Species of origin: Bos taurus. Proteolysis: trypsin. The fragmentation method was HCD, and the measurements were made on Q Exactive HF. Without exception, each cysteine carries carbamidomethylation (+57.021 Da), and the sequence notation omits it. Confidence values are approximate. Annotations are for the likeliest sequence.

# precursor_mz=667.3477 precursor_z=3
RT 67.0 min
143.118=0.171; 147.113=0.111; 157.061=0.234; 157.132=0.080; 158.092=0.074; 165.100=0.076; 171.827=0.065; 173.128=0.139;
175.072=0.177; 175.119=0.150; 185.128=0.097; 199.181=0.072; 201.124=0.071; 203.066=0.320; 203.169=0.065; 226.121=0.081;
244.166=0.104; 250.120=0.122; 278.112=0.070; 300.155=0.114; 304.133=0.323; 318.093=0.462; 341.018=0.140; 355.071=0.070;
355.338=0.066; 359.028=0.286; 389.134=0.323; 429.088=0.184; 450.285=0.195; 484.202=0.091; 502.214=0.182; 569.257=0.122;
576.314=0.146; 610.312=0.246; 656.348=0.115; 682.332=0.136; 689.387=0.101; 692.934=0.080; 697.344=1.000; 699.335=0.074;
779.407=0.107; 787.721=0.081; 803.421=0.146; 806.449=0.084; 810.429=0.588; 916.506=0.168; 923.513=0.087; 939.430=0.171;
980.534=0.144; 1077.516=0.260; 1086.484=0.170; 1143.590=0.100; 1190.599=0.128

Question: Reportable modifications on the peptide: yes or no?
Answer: None.

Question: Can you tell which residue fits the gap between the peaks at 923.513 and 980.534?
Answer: The gap comes to 57.021. The residue that fits is glycine (G), residue mass 57.021.

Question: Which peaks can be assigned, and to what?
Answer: 147.11 y1 +K; 450.29 y3 +FR; 610.31 y4 +C; 697.34 y5 +S; 810.43 y6 +L; 923.51 y7 +L; 980.53 y8 +G; 1143.59 y9 +Y; 806.45 y13++; 203.07 b2 +SD; 318.09 b3 +D; 389.13 b4 +A; 502.21 b5 +L; 1077.52 b10; 1190.60 b11 +L; 484.20 b5-H2O; 175.07 a2; 157.13 internal AL-CO; 173.13 internal LS-CO; 185.13 internal AL; 201.12 internal LS; 250.12 internal NY-CO; 278.11 internal NY; 300.16 internal DAL

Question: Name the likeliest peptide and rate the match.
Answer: SDDALLKNYGLLSCFRK 99%
Likely co-fragmented peptide: RPPSAFFLFCSEYRPK (3+, m/z 668.01): 244.17 y2; 656.35 b6; 779.41 y6; 803.42 b7; 916.51 b8; 939.43 y7